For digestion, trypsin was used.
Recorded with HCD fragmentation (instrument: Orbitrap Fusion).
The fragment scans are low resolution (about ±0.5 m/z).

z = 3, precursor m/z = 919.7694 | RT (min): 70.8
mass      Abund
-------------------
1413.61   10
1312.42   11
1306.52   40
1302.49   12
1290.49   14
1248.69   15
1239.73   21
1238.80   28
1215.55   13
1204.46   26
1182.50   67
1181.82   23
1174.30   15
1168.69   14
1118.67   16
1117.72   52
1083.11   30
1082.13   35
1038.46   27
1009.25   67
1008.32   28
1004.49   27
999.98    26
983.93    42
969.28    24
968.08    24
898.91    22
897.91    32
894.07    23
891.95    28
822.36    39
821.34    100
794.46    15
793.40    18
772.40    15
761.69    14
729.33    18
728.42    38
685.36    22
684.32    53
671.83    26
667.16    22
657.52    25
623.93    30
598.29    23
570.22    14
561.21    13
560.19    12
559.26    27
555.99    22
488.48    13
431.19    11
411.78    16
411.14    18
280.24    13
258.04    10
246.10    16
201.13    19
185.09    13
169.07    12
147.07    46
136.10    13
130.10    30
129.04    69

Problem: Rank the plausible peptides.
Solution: RSGAQAIHPGYGFLSENTEFAELC(+31.99)K (prob. 0.85)

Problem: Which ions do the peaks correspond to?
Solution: 147.07 [y1], 1215.55 [y10], 1302.49 [y11], 891.95 [y15 2+], 969.28 [y17 2+], 684.32 [b7], 821.34 [b8], 411.14 [b8 2+], 488.48 [b10 2+], 598.29 [b12 2+], 671.83 [b13 2+], 728.42 [b14 2+], 1008.32 [b19 2+], 1082.13 [b20 2+], 1117.72 [b21 2+], 1182.50 [b22 2+], 1238.80 [b23 2+], 1306.52 [b24 2+], 1248.69 [y23-H2O 2+], 793.40 [a8], 129.04 [a1 or y1-H2O], 136.10 [imm Y], 685.36 [b7 iso1], 822.36 [b8 iso1]

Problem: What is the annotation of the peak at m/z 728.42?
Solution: The identity of the m/z 728.42 peak is b14 2+: the first 14 residues (RSGAQAIHPGYGFL), charge 2+.

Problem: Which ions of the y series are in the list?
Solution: y1, y10, y11, y15 and y17.

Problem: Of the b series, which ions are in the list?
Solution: b7, b8, b10, b12, b13, b14, b19, b20, b21, b22, b23 and b24.

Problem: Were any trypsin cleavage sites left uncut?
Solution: 1, located after R1.